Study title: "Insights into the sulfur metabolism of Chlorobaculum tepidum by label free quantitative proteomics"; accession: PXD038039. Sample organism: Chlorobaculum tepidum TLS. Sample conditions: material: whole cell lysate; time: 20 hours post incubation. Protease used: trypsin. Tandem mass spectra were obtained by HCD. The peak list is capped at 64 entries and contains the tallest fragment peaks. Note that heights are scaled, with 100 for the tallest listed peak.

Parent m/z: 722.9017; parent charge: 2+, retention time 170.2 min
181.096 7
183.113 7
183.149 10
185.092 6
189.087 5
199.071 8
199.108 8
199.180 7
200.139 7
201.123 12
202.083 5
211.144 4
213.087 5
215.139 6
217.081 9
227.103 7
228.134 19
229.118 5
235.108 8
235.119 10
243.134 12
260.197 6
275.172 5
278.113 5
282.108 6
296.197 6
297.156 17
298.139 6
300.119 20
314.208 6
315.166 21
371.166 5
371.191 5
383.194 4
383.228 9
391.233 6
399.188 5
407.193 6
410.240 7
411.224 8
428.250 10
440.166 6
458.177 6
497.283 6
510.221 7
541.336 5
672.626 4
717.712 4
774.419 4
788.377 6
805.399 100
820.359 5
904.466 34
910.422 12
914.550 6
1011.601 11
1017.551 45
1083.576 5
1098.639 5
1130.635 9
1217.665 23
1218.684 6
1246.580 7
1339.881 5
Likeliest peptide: INSLLVPWFAER - 0.90
Formula: C69H105N17O17
Calculated monoisotopic mass: 1443.7874 Da
Precursor mass error: +1.0 ppm
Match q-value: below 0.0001
Protein match: Phosphoribosylaminoimidazole-succinocarboxamide synthase (purC, Q8KDT4)
Measured neutral mass: 1443.789 Da
Residues the ladder does not order: I1-N2, P7-R12
Peak identities:
y(6): 805.399
y(7): 904.466
y(8): 1017.551
y(9): 1130.635
y(10): 1217.665
b(2): 228.134
b(3): 315.166
b(4): 428.250
b(5): 541.336
y(6)-NH3: 788.377
b(3)-H2O: 297.156
b(3)-NH3: 298.139
b(4)-H2O: 410.240
b(4)-NH3: 411.224
a(2): 200.139
internal SL-H2O: 183.113
internal SL: 201.123
internal NS: 202.083
internal SLL-H2O: 296.197
internal SLL: 314.208